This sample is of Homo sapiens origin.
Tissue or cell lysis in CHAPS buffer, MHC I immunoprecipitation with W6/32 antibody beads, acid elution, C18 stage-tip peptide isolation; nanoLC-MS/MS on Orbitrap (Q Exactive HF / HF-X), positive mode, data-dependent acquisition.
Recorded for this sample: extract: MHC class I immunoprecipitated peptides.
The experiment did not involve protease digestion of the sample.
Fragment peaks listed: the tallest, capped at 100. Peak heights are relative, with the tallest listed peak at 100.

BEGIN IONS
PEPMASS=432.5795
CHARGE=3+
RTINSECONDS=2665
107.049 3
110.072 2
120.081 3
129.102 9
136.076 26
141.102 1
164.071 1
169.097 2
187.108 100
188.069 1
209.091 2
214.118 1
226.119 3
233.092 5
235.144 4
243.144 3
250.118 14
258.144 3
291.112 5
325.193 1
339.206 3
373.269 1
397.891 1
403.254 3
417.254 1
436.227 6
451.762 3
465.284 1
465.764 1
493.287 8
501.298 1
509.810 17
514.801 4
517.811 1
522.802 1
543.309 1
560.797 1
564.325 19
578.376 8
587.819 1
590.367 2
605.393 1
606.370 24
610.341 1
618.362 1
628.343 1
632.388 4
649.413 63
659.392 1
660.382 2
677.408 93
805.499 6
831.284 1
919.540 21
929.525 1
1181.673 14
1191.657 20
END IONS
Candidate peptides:
* NYVNKIKNRF [99%]
Molecular formula: C59H94N18O15
Mass error: +1.6 ppm
Share of listed intensity explained: 44%
Cleavages seen: 7 of 9
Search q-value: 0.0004
Organism: Homo sapiens
Observed mass: 1294.717 Da
Residues the ladder does not order: N8-F10
Marked peaks:
y5: 677.408
immonium Y: 136.076
y7: 919.540
y4: 564.325
y8++: 509.810
y9: 1181.673
a2: 250.118
y3: 436.227
y6: 805.499
y6++: 403.254
immonium F: 120.081
y5++: 339.206
internal NK: 243.144
y7-NH3++: 451.762
y5-NH3: 660.382
internal VN: 214.118
y8-NH3++: 501.298